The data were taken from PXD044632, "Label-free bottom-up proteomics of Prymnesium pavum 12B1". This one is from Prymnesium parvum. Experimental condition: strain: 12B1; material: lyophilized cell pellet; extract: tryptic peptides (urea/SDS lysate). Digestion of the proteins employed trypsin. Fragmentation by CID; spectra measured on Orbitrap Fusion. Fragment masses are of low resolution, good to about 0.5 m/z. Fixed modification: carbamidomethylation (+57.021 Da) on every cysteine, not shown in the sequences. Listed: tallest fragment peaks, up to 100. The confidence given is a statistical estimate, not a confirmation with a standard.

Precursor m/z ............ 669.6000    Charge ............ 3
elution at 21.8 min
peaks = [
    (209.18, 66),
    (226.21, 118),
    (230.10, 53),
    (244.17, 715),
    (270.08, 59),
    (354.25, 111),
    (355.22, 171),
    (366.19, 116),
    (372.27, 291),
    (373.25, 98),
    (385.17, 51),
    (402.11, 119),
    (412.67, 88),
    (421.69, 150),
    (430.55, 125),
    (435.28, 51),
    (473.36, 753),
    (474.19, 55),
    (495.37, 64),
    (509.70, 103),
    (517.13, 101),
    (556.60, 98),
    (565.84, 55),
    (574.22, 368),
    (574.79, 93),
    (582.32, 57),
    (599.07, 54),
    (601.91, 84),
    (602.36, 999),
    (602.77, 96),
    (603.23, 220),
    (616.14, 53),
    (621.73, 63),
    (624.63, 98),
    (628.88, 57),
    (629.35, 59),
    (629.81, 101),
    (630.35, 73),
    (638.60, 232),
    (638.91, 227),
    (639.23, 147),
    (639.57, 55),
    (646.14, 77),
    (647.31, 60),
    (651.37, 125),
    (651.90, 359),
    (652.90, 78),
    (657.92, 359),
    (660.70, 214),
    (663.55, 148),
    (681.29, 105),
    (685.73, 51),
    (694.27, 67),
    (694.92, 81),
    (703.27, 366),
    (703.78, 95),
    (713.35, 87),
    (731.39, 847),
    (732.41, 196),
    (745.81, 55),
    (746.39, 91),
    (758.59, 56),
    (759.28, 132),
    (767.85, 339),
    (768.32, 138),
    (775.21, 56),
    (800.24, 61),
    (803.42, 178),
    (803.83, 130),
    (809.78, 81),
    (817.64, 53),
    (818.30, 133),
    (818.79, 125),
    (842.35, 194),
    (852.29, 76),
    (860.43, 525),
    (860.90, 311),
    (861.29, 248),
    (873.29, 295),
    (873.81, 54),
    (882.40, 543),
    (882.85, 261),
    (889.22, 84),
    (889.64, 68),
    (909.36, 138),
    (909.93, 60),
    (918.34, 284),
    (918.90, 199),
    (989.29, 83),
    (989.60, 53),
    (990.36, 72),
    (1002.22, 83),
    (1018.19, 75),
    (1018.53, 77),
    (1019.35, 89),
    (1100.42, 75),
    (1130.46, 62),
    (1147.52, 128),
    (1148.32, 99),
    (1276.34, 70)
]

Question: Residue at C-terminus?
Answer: Lysine (K)

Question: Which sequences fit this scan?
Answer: {"GNDDDEKDEEEEETQPK": "99%"}

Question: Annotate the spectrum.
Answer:
y2+: 244.17
y3+: 372.27
y4+: 473.36
y5+: 602.36
y6+: 731.39
y6++: 366.19
y7+: 860.43
y8+: 989.60
y8++: 495.37
y11++: 681.29
y12++: 745.81
y13++: 803.42
y14++: 860.90
y15++: 918.34
b4+: 402.11
b5+: 517.13
b6+: 646.14
b8+: 889.22
b9+: 1018.53
b9++: 509.70
b10+: 1147.52
b10++: 574.22
b11+: 1276.34
b11++: 638.91
b12++: 703.27
b13++: 767.85
b14++: 818.30
b15++: 882.40
y2-H2O+: 226.21
y3-H2O+: 354.25
y3-NH3+: 355.22
y6-H2O+: 713.35
b3-NH3+: 270.08
b4-NH3+: 385.17
b10-NH3+: 1130.46
b11-H2O++: 629.81
b12-H2O++: 694.27
y3+ 13C: 373.25
y4+ 13C: 474.19
y6+ 13C: 732.41

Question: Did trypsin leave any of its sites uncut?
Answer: 1 altogether: after K7.

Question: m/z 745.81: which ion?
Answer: The ion y12++ accounts for m/z 745.81: the last 12 residues (EKDEEEEETQPK), charge 2+.

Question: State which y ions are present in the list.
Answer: y2, y3, y4, y5, y6, y7, y8, y11, y12, y13, y14 and y15.